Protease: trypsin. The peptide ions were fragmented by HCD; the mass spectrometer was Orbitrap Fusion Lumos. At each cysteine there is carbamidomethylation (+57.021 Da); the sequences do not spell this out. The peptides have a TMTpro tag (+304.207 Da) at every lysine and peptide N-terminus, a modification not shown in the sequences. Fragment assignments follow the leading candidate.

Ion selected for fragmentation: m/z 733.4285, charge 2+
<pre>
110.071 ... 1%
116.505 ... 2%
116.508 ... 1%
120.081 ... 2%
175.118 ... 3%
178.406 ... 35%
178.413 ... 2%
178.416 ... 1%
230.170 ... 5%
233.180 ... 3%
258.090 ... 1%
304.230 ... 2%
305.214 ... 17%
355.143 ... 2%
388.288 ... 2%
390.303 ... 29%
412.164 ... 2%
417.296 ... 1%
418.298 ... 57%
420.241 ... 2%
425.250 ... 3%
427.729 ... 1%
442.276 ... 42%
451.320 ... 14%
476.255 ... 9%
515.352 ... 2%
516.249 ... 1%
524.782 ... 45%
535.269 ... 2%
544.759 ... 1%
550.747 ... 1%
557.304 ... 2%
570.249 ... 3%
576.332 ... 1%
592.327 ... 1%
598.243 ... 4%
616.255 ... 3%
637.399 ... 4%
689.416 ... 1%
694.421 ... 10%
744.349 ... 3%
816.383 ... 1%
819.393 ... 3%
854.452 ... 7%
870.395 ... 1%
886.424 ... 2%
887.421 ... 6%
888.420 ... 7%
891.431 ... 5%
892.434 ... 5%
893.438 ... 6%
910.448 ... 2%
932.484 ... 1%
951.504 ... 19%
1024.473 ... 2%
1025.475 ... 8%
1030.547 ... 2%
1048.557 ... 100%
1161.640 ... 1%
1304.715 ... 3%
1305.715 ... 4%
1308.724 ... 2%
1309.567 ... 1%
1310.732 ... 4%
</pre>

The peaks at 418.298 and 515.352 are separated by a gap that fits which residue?
For a gap of 97.054, the match is proline (P), with residue mass 97.053.

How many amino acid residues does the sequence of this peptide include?
Number of residues: 7.

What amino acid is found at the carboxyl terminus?
That is lysine (K).

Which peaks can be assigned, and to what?
y1 +K: 451.320
y2 +W: 637.399
y3 +G: 694.421
y4 +C: 854.452
y4²⁺: 427.729
y5 +P: 951.504
y5²⁺: 476.255
y6 +P: 1048.557
y6²⁺: 524.782
b1 +I: 418.298
b2 +P: 515.352
a1: 390.303
internal PC: 258.090
internal PPC: 355.143
internal PPCG: 412.164
internal PPCGW: 598.243
whole tag: 305.214

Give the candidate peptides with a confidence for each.
IPPCGWK - 99%

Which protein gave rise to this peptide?
Ubiquitin carboxyl-terminal hydrolase 5 (USP5, P45974), residues 192 to 198.

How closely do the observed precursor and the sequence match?
From the calculated m/z, 733.4277, an error of +1.1 ppm follows.